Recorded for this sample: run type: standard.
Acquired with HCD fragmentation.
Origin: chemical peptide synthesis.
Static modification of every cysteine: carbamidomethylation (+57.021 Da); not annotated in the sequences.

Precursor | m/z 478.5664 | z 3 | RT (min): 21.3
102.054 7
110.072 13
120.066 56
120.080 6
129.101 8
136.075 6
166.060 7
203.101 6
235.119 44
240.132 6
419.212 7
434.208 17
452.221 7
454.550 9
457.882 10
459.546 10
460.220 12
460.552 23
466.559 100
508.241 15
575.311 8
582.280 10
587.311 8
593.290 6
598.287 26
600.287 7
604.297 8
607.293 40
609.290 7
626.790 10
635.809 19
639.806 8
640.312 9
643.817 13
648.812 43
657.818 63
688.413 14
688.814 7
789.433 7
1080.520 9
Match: PHYCSTLRPTTT
Certainty: near certain, 99%
Modifications: only the fixed ones; Formula: C61H96N18O20S; Theoretical neutral mass: 1432.6769 Da; Mass error: +0.3 ppm; Intensity explained: 50%; Cleavages seen: 6 of 11; Precursor neutral mass: 1432.677 Da
Fragment matches:
102.054 7 y1-H2O
110.072 13 Imm-H
120.066 56 y1
120.080 6 ?
129.101 8 ?
136.075 6 Imm-Y
166.060 7 ?
203.101 6 y2-H2O
235.119 44 b2
240.132 6 ?
419.212 7 y4
434.208 17 ?
452.221 7 ?
454.550 9 ?
457.882 10 ?
459.546 10 ?
460.220 12 ?
460.552 23 ?
466.559 100 ?
508.241 15 b8 2+
575.311 8 y5
582.280 10 ?
587.311 8 ?
593.290 6 ?
598.287 26 b10-H2O 2+
600.287 7 y10 2+
604.297 8 ?
607.293 40 b10 2+
609.290 7 ?
626.790 10 ?
635.809 19 ?
639.806 8 ?
640.312 9 ?
643.817 13 ?
648.812 43 b11-H2O 2+
657.818 63 b11 2+
688.413 14 ?
688.814 7 ?
789.433 7 y7
1080.520 9 ?